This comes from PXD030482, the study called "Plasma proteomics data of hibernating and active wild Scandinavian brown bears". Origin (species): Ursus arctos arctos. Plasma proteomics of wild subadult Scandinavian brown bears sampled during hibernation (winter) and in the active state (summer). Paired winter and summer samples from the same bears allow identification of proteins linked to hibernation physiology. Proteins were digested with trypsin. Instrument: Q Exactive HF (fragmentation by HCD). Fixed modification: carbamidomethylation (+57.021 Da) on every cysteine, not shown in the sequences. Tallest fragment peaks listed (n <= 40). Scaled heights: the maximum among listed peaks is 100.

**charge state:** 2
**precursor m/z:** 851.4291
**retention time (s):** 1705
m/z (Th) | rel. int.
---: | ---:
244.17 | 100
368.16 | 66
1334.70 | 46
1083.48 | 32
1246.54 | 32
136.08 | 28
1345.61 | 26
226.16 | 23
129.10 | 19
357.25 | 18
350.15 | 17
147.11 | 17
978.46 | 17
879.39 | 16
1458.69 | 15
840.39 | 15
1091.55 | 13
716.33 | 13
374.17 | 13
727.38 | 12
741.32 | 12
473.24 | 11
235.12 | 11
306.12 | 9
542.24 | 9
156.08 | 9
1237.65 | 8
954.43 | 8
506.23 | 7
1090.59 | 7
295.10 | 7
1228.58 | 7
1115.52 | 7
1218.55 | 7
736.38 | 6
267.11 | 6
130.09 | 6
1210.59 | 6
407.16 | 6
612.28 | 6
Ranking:
* TEHPFEVNEYVLPK: 99%
Error: +1.6 ppm | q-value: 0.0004
Labelled peaks: 129.10 [y(1)-H2O] | 130.09 [y(1)-NH3] | 136.08 [imm Y] | 147.11 [y(1)] | 226.16 [y(2)-H2O] | 235.12 [int. HP] | 244.17 [y(2)] | 267.11 [int. EH] | 350.15 [b(3)-H2O] | 357.25 [y(3)] | 368.16 [b(3)] | 374.17 [int. PFE] | 407.16 [int. NEY] | 473.24 [int. PFEV] | 506.23 [int. VNEY] | 542.24 [b(9)²⁺] | 612.28 [b(5)] | 716.33 [int. PFEVNE] | 727.38 [y(12)-H2O²⁺] | 736.38 [y(12)²⁺] | 741.32 [b(6)] | 840.39 [b(7)] | 954.43 [b(8)] | 1083.48 [b(9)] | 1090.59 [y(9)] | 1218.55 [a(10)] | 1237.65 [y(10)] | 1246.54 [b(10)] | 1334.70 [y(11)] | 1345.61 [b(11)] | 1458.69 [b(12)]